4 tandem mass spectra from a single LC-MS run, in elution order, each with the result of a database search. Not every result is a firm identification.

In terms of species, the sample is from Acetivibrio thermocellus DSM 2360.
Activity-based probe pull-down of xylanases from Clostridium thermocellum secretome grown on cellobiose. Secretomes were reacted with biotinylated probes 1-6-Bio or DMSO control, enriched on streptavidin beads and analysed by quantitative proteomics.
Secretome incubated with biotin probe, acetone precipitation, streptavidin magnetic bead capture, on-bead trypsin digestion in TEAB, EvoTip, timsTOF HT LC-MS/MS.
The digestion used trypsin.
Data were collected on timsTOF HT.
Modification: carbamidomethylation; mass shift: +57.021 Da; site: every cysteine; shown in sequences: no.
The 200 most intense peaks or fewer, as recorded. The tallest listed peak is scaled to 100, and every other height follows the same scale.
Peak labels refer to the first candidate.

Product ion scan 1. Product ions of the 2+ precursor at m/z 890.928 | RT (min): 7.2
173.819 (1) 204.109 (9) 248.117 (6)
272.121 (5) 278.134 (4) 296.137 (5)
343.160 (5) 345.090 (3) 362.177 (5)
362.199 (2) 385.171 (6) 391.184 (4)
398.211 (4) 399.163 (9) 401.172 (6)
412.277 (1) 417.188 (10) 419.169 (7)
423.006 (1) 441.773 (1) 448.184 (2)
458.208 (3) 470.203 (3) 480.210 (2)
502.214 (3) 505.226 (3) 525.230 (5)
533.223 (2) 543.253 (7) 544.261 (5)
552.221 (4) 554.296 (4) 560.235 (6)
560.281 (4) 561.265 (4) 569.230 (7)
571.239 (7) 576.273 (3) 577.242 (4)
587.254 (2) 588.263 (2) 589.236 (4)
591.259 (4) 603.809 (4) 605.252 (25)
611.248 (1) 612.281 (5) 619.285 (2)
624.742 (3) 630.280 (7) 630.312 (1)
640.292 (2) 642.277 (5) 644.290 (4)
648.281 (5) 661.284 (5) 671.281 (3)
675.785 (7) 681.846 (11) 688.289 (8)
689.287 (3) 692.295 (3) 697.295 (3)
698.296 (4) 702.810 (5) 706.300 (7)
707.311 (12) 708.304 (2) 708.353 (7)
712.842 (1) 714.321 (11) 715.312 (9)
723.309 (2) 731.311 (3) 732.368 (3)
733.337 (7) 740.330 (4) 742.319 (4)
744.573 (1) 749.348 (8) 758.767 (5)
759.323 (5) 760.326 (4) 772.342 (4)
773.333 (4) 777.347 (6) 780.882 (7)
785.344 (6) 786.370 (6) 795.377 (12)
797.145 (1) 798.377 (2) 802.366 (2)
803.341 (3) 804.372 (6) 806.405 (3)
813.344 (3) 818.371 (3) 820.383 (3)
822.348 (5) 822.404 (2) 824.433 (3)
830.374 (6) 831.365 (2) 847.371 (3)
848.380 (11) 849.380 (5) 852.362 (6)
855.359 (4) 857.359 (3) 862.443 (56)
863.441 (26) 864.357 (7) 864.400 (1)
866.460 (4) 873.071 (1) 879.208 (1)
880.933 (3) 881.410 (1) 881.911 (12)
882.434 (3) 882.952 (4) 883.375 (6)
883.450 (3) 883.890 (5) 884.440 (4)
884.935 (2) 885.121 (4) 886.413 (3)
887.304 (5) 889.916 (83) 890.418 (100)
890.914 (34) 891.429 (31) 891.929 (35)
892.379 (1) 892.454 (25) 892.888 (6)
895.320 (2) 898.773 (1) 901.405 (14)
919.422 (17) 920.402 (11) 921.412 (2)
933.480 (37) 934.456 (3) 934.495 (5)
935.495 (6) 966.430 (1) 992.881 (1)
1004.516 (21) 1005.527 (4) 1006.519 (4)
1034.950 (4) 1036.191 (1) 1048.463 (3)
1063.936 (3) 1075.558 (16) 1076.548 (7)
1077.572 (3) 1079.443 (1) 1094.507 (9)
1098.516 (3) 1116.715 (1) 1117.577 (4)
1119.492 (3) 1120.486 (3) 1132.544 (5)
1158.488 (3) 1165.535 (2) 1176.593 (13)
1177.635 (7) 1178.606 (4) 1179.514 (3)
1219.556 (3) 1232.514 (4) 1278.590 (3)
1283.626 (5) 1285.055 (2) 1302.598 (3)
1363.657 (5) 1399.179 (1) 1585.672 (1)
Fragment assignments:
m/z 272.121: b3-H2O
m/z 391.184: a4
m/z 401.172: b4-H2O
m/z 419.169: b4
m/z 587.254: b5-H2O
m/z 605.252: b5
m/z 681.846: y12^2
m/z 688.289: b6-H2O
m/z 689.287: b6-H2O 13C
m/z 706.300: b6
m/z 749.348: a7
m/z 759.323: b7-H2O
m/z 760.326: b7-H2O 13C
m/z 777.347: b7
m/z 820.383: a8
m/z 830.374: b8-H2O
m/z 848.380: b8
m/z 849.380: b8 13C
m/z 862.443: y7
m/z 863.441: y7 13C
m/z 881.911: precursor-H2O^2
m/z 901.405: b9-H2O
m/z 919.422: b9
m/z 933.480: y8
m/z 1004.516: y9
m/z 1005.527: y9 13C
m/z 1075.558: y10
m/z 1176.593: y11
m/z 1179.514: b11
Best hit: TSTEWTAAAPYDQIAR
Est. probability: 90%
Competing matches: none in contention

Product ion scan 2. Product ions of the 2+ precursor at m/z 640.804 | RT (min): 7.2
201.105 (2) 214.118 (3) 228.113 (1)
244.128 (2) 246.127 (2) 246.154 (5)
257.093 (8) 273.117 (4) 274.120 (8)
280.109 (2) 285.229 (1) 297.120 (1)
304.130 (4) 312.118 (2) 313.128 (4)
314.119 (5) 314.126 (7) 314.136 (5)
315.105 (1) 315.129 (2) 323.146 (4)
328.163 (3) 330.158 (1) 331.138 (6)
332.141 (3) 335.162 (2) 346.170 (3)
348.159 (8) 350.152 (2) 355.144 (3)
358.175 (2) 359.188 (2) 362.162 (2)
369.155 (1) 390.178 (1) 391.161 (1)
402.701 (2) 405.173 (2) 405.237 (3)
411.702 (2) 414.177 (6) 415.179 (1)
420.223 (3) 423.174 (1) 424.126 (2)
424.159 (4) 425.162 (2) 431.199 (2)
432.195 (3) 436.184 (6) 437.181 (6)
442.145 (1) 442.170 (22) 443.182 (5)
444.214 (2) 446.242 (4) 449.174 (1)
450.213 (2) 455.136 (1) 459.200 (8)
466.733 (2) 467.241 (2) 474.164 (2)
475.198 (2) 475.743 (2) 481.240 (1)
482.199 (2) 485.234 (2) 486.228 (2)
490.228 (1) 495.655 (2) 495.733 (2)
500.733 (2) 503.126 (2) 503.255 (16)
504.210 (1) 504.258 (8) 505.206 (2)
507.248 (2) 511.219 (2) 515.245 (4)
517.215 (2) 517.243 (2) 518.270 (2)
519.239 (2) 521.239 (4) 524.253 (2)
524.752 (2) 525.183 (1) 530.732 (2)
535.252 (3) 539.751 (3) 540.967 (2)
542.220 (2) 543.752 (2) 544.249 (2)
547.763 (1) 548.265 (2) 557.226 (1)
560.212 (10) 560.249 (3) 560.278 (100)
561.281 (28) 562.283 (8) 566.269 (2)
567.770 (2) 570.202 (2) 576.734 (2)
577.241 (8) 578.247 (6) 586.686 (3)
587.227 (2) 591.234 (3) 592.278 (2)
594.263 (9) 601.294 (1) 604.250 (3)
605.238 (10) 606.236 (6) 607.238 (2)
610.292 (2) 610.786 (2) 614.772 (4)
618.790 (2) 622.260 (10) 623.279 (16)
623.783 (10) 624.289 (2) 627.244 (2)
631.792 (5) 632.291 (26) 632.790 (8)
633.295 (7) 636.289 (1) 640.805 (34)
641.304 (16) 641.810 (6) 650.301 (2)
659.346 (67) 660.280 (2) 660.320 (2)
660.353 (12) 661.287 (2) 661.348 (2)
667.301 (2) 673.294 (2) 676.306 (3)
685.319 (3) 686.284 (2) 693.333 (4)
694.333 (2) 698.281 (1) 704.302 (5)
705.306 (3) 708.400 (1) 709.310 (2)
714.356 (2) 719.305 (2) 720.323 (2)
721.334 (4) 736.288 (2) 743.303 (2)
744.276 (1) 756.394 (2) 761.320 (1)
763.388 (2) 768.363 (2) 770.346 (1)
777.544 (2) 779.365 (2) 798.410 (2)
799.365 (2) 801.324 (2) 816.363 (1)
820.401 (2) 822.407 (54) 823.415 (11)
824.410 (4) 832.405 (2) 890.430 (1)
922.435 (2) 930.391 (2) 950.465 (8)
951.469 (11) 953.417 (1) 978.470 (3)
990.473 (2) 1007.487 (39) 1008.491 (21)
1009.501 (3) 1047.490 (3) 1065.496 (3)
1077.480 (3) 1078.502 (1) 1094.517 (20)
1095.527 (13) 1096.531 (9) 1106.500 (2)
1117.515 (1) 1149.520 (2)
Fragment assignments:
m/z 214.118: int(VGG)
m/z 246.127: a2
m/z 246.154: y2
m/z 273.117: int(SGQ)
m/z 274.120: b2
m/z 313.128: b3-H2O
m/z 315.129: int(GGAE)
m/z 331.138: b3
m/z 332.141: b3 13C
m/z 358.175: y3-NH3
m/z 402.701: y8-H2O^2
m/z 411.702: y8^2
m/z 431.199: a4
m/z 436.184: int(SGQY)
m/z 442.170: b4-NH3
m/z 446.242: y4
m/z 459.200: b4
m/z 466.733: y9-H2O^2
m/z 475.743: y9^2
m/z 486.228: y5-NH3
m/z 495.733: y10-NH3^2
m/z 503.255: y5
m/z 504.258: y5 13C
m/z 547.763: y11^2
m/z 560.278: y6
m/z 561.281: y6 13C
m/z 562.283: y6 13C2
m/z 594.263: a5
m/z 604.250: b5-H2O
m/z 605.238: b5-NH3
m/z 606.236: b5-NH3 13C
m/z 607.238: b5-NH3 13C2
m/z 622.260: b5
m/z 631.792: precursor-H2O^2
m/z 632.291: precursor-NH3^2
m/z 632.790: precursor-NH3^2 13C
m/z 633.295: precursor-NH3^2 13C2
m/z 640.805: precursor^2
m/z 641.304: precursor^2 13C
m/z 641.810: precursor^2 13C2
m/z 659.346: y7
m/z 660.353: y7 13C
m/z 693.333: a6
m/z 694.333: a6 13C
m/z 704.302: b6-NH3
m/z 705.306: b6-NH3 13C
m/z 721.334: b6
m/z 761.320: b7-NH3
m/z 822.407: y8
m/z 823.415: y8 13C
m/z 950.465: y9
m/z 990.473: y10-NH3
m/z 1007.487: y10
m/z 1008.491: y10 13C
m/z 1009.501: y10 13C2
m/z 1077.480: y11-NH3
m/z 1094.517: y11
m/z 1095.527: y11 13C
m/z 1096.531: y11 13C2
m/z 1106.500: b11
Best hit: WSGQYVGGAEAR
Est. probability: 99%
Competing matches: none in contention

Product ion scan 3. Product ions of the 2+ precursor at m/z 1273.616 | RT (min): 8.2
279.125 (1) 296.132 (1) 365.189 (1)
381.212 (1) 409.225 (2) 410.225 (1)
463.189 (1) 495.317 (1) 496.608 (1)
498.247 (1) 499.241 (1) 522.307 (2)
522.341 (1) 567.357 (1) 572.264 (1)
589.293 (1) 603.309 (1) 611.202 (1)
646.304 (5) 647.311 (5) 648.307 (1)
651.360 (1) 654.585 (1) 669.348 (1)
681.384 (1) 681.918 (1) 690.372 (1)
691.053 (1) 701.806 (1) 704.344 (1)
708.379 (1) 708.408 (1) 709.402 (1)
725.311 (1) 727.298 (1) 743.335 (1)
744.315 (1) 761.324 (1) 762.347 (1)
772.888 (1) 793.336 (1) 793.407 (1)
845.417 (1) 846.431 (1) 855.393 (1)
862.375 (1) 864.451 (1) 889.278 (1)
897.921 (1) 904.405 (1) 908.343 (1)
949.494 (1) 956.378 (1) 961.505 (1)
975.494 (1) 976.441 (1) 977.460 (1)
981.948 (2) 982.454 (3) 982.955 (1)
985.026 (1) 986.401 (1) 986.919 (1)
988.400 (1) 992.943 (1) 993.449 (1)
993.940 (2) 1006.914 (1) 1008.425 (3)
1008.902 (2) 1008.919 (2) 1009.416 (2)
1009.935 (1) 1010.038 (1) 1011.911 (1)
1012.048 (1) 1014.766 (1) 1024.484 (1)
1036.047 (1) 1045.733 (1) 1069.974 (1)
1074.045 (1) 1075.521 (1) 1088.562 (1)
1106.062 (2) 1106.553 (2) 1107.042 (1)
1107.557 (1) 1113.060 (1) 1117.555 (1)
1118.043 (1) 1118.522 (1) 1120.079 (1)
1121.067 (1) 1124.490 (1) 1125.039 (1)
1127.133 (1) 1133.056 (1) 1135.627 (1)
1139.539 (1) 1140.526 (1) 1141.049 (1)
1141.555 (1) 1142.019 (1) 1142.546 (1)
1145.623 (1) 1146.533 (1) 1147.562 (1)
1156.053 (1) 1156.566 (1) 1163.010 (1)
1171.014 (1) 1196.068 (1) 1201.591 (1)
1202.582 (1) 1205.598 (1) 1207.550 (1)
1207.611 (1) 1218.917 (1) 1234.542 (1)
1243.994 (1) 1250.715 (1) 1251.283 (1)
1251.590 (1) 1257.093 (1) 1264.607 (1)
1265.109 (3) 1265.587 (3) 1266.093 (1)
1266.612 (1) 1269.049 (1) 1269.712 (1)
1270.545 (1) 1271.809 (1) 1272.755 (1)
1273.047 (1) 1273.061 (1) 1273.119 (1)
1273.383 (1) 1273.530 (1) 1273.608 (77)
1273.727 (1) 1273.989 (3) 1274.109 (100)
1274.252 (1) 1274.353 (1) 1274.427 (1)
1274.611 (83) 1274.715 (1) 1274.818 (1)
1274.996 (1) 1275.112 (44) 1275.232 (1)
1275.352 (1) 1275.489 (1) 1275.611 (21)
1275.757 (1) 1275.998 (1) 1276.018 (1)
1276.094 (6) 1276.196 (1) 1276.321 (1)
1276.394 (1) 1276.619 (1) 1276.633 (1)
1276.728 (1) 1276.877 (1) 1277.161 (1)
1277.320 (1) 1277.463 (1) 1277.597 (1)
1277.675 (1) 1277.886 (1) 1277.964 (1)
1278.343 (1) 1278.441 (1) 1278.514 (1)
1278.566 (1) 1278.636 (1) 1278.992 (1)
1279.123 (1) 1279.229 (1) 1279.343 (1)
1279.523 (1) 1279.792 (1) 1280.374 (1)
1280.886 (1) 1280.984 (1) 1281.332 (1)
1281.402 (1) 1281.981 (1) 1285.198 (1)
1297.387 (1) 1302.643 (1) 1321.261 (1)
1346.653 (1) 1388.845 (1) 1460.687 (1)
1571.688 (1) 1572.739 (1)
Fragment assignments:
m/z 296.132: b3
m/z 409.225: b4
m/z 410.225: b4 13C
m/z 522.307: b5
m/z 572.264: y4-NH3
m/z 589.293: y4
m/z 646.304: y5
m/z 690.372: b6-H2O
m/z 708.379: b6
m/z 744.315: y6-NH3
m/z 761.324: y6
m/z 862.375: y7
m/z 1201.591: b10
m/z 1264.607: precursor-H2O^2
m/z 1265.109: precursor-NH3^2
m/z 1273.608: precursor^2
m/z 1274.109: precursor^2 13C
Best hit: GHTLIWHNQNPSWLTN(+0.98)GNWNR
Est. probability: 30%
Competing matches: none in contention

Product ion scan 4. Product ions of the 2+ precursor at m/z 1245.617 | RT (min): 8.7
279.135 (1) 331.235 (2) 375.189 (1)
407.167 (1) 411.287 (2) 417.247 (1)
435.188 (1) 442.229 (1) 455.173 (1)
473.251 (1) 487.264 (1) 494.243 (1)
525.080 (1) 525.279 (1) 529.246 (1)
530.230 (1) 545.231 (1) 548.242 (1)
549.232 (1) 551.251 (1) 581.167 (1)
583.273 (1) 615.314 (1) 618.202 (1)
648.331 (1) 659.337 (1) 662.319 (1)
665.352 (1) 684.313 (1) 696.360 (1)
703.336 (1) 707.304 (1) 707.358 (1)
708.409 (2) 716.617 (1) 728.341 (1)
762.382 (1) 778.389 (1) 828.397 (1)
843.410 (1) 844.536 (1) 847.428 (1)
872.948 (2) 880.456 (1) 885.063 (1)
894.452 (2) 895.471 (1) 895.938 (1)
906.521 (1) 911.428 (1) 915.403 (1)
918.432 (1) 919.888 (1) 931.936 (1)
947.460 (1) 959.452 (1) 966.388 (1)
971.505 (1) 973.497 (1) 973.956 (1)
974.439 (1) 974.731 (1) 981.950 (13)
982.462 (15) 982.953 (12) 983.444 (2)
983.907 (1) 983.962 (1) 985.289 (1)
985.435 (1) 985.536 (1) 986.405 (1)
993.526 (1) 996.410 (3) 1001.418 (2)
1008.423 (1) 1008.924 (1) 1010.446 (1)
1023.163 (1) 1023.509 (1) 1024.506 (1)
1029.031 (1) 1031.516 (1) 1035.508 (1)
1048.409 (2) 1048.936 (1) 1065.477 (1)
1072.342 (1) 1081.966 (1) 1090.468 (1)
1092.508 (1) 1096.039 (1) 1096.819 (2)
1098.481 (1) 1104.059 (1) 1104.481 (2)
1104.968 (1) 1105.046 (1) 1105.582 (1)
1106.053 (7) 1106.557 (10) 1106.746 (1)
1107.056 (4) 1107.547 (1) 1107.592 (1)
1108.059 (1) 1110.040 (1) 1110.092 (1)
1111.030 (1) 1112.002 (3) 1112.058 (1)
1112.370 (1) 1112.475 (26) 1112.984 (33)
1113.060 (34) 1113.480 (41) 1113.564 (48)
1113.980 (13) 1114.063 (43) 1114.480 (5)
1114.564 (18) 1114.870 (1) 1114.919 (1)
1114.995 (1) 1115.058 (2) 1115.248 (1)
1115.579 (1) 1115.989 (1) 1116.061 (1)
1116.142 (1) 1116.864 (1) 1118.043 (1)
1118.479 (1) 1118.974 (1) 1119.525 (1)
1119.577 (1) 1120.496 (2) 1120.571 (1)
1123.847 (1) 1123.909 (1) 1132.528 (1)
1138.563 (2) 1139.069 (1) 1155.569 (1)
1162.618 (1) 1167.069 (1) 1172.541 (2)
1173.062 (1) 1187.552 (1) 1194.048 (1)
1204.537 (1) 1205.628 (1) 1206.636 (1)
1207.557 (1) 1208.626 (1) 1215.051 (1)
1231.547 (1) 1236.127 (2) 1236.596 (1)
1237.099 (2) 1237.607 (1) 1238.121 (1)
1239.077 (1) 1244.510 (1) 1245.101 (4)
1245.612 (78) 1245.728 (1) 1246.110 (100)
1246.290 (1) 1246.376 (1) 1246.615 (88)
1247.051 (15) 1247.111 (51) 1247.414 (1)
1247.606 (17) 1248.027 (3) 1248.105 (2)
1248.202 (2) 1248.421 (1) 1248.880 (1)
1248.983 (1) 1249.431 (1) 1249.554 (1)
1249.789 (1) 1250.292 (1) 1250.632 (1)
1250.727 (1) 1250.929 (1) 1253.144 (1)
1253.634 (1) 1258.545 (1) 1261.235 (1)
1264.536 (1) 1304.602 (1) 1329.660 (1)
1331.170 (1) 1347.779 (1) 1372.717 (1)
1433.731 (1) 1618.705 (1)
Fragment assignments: -
Best hit: none found